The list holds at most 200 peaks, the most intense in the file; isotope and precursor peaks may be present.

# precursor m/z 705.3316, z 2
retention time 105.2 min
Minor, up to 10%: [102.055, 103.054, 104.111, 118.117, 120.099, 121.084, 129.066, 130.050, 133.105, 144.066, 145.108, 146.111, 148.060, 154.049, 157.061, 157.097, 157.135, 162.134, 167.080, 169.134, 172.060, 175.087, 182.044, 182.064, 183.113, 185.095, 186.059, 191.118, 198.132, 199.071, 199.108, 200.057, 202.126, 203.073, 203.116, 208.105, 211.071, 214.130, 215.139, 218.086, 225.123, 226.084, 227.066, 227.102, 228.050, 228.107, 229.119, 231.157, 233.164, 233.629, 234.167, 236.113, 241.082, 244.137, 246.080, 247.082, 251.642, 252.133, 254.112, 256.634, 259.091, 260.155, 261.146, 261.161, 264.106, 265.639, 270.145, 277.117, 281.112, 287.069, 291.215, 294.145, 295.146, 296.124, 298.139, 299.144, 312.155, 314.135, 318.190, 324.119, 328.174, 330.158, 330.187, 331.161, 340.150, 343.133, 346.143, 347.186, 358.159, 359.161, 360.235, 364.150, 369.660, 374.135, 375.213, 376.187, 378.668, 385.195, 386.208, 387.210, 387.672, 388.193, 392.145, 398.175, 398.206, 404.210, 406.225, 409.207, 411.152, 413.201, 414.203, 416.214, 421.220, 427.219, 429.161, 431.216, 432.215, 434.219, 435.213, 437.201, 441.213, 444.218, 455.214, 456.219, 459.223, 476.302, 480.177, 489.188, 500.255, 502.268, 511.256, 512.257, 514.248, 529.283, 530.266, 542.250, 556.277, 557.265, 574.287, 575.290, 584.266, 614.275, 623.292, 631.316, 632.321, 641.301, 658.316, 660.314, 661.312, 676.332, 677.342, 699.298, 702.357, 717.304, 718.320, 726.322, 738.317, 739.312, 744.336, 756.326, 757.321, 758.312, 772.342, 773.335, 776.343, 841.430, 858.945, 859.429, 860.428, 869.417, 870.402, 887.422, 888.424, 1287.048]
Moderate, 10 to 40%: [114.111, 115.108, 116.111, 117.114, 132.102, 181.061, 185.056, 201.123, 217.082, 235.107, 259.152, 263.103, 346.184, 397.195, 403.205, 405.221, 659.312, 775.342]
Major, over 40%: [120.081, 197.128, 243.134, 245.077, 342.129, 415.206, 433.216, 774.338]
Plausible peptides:
1. (itraq4)-NSSPEDLFDEI (confident, 99%)
Mods: an iTRAQ 4-plex tag on the N-terminus
Formula: C58[13C]3H92N13[15N]O24
Theoretical neutral mass: 1408.6480 Da
Precursor error: +0.5 ppm
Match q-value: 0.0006
Protein: DNA repair protein XRCC4 (XRCC4, Q13426)
Species: Homo sapiens
Neutral mass: 1408.649 Da
Stretches of unproven order: F8-D9
Interpreted peaks: immonium F at 120.081, b6 at 774.338, b3 at 433.216, b3-18 at 415.206, y2-18 at 243.134, internal-ED at 245.077, internal-PED at 342.129, internal-ED-28 at 217.082, reporter at 116.111, reporter at 117.114, b6+i at 775.342, b1 at 259.152, internal-FD at 263.103, reporter at 115.108, reporter at 114.111, b5 at 659.312, y1 at 132.102, a3 at 405.221, b2 at 346.184, internal-FD-28 at 235.107, internal-DL-28 at 201.123, whole tag at 145.108, internal-PE at 227.102, immonium E at 102.055, b7 at 887.422, b6-18 at 756.326, b3+i at 434.219, immonium F+i at 121.084, internal-LF-28 at 233.164, b5+i at 660.314, a1 at 231.157, internal-PED+i at 343.133, internal-PEDL at 455.214, y2-18+i at 244.137, internal-PE-28 at 199.108, a5 at 631.316, a2 at 318.190, b6+2i at 776.343, internal-PED-18 at 324.119, internal-DLF at 376.187, internal-DL at 229.119, b2-18 at 328.174, internal-FD+i at 264.106, internal-ED+i at 246.080, internal-ED-18 at 227.066, internal-ED-28+i at 218.086, y3-18 at 358.159, internal-FDE at 392.145, b7+i at 888.424, b4-18 at 512.257, internal-LF at 261.161, a3+i at 406.225, b1+i at 260.155, internal-SPED at 429.161, a7 at 859.429, b5-18 at 641.301, internal-FDE-18 at 374.135, b7-18 at 869.417, b2+i at 347.186, y2 at 261.146, internal-PEDLFD at 717.304, internal-FD-28+i at 236.113, a5+i at 632.321, internal-PEDL+i at 456.219, b4 at 530.266, y3-18+i at 359.161, b7-17 at 870.402, internal-DL-28+i at 202.126, b5+2i at 661.312, internal-PE+i at 228.107, internal-LF-28+i at 234.167, internal-ED+2i at 247.082, internal-SPE-18 at 296.124, y1+i at 133.105, internal-SPE at 314.135, a7+i at 860.428, whole tag+i at 146.111, reporter+i at 118.117

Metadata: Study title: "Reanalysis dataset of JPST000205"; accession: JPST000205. Material from Homo sapiens was analysed. The protein sample was treated with trypsin for digestion. MS/MS acquired on LTQ Orbitrap Velos.